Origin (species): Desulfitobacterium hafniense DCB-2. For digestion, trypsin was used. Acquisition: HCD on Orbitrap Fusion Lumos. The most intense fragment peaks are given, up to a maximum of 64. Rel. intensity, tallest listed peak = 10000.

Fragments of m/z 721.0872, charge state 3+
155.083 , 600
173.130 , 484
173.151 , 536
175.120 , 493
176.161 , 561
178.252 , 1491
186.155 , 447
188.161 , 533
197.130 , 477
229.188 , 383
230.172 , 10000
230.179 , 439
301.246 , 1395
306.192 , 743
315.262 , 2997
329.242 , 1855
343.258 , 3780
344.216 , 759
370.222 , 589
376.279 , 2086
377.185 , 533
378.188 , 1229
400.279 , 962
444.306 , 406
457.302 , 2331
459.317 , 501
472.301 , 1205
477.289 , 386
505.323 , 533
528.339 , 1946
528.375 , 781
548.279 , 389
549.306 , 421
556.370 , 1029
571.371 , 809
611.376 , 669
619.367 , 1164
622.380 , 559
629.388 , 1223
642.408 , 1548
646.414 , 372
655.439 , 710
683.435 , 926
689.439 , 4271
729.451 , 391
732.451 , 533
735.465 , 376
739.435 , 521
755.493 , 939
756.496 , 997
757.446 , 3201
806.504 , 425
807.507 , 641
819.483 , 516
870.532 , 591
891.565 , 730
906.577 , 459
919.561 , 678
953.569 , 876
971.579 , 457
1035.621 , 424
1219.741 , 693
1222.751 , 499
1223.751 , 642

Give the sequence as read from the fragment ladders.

In neutral form, the 3+ precursor at m/z 721.0872 has a mass of 2160.240 Da.

The y ions, taken from the C-terminus, build up from water plus a proton (19.018):
y1 376.279: +357.261 = K(+229.16)
y2 505.323: +129.044 = E
y3 619.367: +114.044 = N
y4 732.451: +113.084 = L/I
y5 819.483: +87.032 = S
Going from the last y ion to the whole peptide (MH+): 1341.76 = a gap, not read here

b ladder, starting at 1.007 for a proton, read from the N-terminus:
b1 344.216: +343.209 = N with the terminal +229.16
b2 457.302: +113.086 = L/I
b3 528.339: +71.037 = A
b4 629.388: +101.049 = T
b5 757.446: +128.058 = Q
b6 870.532: +113.086 = L/I
b7 971.579: +101.047 = T

Joining the ladders at b 971.579 and y 819.483: 371.19 = a gap, not read here

From these steps alone: [TMT6plex]-NLATQLT<371.19>SLNEK[TMT6plex]. Read L as L or I.

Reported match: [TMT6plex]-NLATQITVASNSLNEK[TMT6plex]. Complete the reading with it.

Gap 371.19 -> VASN (371.180)
Peptide mass: 2160.216 Da (calculated).

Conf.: very strong
Peaks accounted for:
| m/z | ion |
|---|---|
| 230.172 | cleaved tag |
| 344.216 | b1 |
| 376.279 | y1 |
| 457.302 | b2 |
| 505.323 | y2 |
| 528.339 | b3 |
| 611.376 | b4-H2O |
| 619.367 | y3 |
| 629.388 | b4 |
| 729.451 | a5 |
| 732.451 | y4 |
| 739.435 | b5-H2O |
| 757.446 | b5 |
| 819.483 | y5 |
| 870.532 | b6 |
| 953.569 | b7-H2O |
| 971.579 | b7 |